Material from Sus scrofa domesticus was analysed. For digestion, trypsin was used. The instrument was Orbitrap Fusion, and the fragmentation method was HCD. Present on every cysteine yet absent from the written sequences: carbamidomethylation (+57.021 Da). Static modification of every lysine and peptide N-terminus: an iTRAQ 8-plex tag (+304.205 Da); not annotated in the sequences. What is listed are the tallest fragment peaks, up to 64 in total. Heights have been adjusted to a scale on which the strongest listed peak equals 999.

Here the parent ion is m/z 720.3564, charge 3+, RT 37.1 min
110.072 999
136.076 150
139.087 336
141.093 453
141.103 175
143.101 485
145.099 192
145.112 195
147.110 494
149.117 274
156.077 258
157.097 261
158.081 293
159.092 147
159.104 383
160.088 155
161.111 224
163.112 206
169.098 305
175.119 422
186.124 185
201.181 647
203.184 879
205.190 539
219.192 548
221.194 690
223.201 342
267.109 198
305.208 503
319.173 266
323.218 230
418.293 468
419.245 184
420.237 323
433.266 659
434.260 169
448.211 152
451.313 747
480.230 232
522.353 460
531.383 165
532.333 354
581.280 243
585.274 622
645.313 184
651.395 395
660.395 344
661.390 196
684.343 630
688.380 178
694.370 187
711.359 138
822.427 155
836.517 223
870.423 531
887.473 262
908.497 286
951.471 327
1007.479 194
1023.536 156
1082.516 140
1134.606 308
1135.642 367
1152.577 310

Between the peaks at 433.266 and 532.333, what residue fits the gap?
They sit 99.067 apart, and that matches valine (V) (residue mass 99.068).

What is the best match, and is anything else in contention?
QVQFSEEHWVHESGR - 99%

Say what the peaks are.
110.072 → immonium H
433.266 → b1
684.343 → y6
585.274 → y5
870.423 → y7
175.119 → y1
532.333 → b2
660.395 → b3
1152.577 → b7
319.173 → y3
1007.479 → y8
645.313 → b8^2
1023.536 → b6
160.088 → y3^2
448.211 → y4
159.092 → immonium W